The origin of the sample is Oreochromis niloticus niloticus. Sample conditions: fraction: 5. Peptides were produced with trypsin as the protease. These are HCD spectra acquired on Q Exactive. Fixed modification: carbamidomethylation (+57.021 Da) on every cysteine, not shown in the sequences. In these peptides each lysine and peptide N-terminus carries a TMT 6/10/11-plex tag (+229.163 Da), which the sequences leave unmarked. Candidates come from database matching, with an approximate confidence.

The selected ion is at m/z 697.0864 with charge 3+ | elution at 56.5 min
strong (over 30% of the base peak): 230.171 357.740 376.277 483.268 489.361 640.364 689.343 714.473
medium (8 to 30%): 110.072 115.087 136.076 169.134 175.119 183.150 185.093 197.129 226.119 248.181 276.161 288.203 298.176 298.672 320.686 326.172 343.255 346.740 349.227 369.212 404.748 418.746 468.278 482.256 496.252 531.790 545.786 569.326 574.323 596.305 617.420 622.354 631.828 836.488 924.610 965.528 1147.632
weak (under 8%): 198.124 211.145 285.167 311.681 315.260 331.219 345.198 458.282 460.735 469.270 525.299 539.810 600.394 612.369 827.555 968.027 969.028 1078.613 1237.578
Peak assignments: {"376.277": "y(1)", "489.361": "y(2)", "617.420": "y(3)", "714.473": "y(4)", "357.740": "y(4)^2", "827.555": "y(5)", "924.610": "y(6)", "331.219": "b(1)", "468.278": "b(2)", "569.326": "b(3)", "285.167": "b(3)^2", "640.364": "b(4)", "320.686": "b(4)^2", "369.212": "b(5)^2", "836.488": "b(6)", "418.746": "b(6)^2", "965.528": "b(7)", "483.268": "b(7)^2", "1078.613": "b(8)", "539.810": "b(8)^2", "600.394": "y(3)-17", "349.227": "y(4)-17^2", "276.161": "b(3)-18^2", "622.354": "b(4)-18", "311.681": "b(4)-18^2", "1147.632": "b(9)-18", "574.323": "b(9)-18^2", "612.369": "a(4)", "169.134": "internal-PV-28", "183.150": "internal-PL-28", "185.093": "internal-SP", "197.129": "internal-PV", "198.124": "internal-PQ-28", "211.145": "internal-PL", "226.119": "internal-PQ", "298.176": "internal-LSP", "326.172": "internal-PVE", "110.072": "imm H", "230.171": "whole tag"}
Proposed sequence: THTAPVELSPLPQLK
Match probability: 99%
Other contenders: none
Error: +1.2 ppm; Backbone bonds with an ion: 14 of 14; Protein: Serine/threonine protein phosphatase 2A regulatory subunit (PPP2R5A, A0A669BMZ8); Taxon: Oreochromis niloticus; Residues the ladder does not order: none